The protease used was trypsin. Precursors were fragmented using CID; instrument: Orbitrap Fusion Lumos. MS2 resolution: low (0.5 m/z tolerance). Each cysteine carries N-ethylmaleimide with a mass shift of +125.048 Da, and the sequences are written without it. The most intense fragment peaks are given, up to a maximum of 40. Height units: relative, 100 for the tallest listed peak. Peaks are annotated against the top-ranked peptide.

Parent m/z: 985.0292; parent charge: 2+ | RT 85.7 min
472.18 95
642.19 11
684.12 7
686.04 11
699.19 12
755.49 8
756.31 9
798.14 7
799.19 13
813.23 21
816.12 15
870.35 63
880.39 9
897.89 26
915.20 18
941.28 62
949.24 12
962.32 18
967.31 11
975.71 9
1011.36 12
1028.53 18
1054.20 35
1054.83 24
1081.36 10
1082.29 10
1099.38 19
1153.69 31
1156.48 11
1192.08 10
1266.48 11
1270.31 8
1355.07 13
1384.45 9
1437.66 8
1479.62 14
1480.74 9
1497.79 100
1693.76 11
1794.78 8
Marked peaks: 472.18 [y4]; 642.19 [y6 +GI]; 699.19 [y7 +G]; 756.31 [y8 +G]; 813.23 [y9 +G]; 870.35 [y10 +G]; 941.28 [y11 +A]; 1054.20 [y12 +I]; 1153.69 [y13 +V]; 1266.48 [y14 +L]; 1437.66 [y16 +GN]; 816.12 [b8]; 915.20 [b9 +V]; 1028.53 [b10 +I]; 1099.38 [b11 +A]; 1156.48 [b12 +G]; 1270.31 [b14 +GG]; 1384.45 [b16 +GG]; 1497.79 [b17 +I]; 1693.76 [b19 +PV]; 1794.78 [b20 +T]; 686.04 [b7-NH3]; 798.14 [b8-H2O]; 799.19 [b8-NH3]; 1011.36 [b10-NH3]; 1081.36 [b11-H2O]; 1479.62 [b17-H2O]; 975.71 [precursor-H2O^2]; 1480.74 [b17-H2O iso1]
Matches:
1) TMVEAGNLVIAGGGGGIPVTR - 0.99
Elemental formula: C84H145N25O27S | Mass error: -1.2 ppm | Residues the ladder does not order: T1-A5, G6-N7, P18-V19